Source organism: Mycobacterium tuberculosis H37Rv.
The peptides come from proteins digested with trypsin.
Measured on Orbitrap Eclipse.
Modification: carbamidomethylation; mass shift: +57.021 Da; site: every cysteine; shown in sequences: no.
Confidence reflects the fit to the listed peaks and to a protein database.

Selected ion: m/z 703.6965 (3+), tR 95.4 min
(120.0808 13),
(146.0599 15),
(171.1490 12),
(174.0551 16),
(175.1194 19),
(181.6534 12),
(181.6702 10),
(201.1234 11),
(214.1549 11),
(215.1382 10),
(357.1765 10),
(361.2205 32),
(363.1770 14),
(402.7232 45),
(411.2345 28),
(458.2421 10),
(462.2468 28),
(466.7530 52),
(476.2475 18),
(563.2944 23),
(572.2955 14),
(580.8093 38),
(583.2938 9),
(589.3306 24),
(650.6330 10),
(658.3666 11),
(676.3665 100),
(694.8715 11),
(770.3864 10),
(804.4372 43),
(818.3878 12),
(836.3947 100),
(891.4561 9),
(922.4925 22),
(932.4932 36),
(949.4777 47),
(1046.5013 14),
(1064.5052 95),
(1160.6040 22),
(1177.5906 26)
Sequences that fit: {"PGAHVTLQQLDLCSLDSVR": "99%"}
Modifications: only the fixed ones
Molecular formula: C89H149N27O30S
Theoretical neutral mass: 2108.0684 Da
Intensity explained: 70%
Protein match: Probable dehydrogenase/reductase (Rv0439c, O53726)
Position in protein: 70-88
Neutral mass: 2108.068 Da
Order taken from the database: P1-H4, L7-Q8, C13-S14, S17-V18
Ion assignments:
(120.0808 13) [unassigned],
(146.0599 15) [unassigned],
(171.1490 12) [unassigned],
(174.0551 16) [unassigned],
(175.1194 19) [y1],
(181.6534 12) [unassigned],
(181.6702 10) [unassigned],
(201.1234 11) [VT internal],
(214.1549 11) [unassigned],
(215.1382 10) [TL internal],
(357.1765 10) [QLD internal],
(361.2205 32) [y3],
(363.1770 14) [b4],
(402.7232 45) [b8(2+)],
(411.2345 28) [unassigned],
(458.2421 10) [unassigned],
(462.2468 28) [b5],
(466.7530 52) [b9(2+)],
(476.2475 18) [y4],
(563.2944 23) [b6],
(572.2955 14) [unassigned],
(580.8093 38) [b11(2+)],
(583.2938 9) [unassigned],
(589.3306 24) [y5],
(650.6330 10) [unassigned],
(658.3666 11) [b7-H2O],
(676.3665 100) [unassigned],
(694.8715 11) [unassigned],
(770.3864 10) [unassigned],
(804.4372 43) [b8],
(818.3878 12) [y7-H2O],
(836.3947 100) [y7],
(891.4561 9) [unassigned],
(922.4925 22) [unassigned],
(932.4932 36) [b9],
(949.4777 47) [y8],
(1046.5013 14) [y9-H2O],
(1064.5052 95) [y9],
(1160.6040 22) [b11],
(1177.5906 26) [y10]